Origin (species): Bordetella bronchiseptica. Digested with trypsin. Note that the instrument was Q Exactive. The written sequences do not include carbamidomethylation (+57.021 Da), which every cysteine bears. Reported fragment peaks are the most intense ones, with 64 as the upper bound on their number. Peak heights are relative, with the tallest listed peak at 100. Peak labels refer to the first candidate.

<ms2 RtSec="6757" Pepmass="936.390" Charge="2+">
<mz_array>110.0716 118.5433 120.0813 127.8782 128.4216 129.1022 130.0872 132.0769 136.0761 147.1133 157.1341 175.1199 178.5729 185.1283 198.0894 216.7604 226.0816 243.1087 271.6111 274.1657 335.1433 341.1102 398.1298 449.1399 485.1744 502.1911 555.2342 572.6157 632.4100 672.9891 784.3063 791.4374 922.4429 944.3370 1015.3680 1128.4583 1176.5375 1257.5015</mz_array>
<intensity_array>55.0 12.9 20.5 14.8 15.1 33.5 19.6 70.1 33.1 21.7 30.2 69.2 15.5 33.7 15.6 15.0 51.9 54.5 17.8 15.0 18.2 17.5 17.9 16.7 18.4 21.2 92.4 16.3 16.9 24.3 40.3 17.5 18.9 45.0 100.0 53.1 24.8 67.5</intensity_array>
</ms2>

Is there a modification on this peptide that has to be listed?
No, there is none to report.

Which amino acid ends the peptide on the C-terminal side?
R, that is, arginine.

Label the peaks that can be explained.
1015.37 -> y9; 555.23 -> y4; 175.12 -> y1; 1257.50 -> y11; 243.11 -> b2; 1128.46 -> y10; 226.08 -> b2-NH3; 944.34 -> y8; 784.31 -> y7; 185.13 -> internal-IA; 136.08 -> Imm-Y; 157.13 -> internal-IA-CO; 502.19 -> b5; 398.13 -> b4-NH3; 341.11 -> b3-NH3

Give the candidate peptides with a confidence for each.
NQDGSIEIACGGDGYCR, 99%

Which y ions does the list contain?
y1, y4, y7, y8, y9, y10 and y11.

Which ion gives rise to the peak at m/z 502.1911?
m/z 502.1911 is labelled b5, which refers to the first 5 residues (NQDGS), charge 1+.

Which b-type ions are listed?
b2 and b5.

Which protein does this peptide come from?
Formyl transferase (wbmR, A0A0H3LGG1), residues 267 to 283.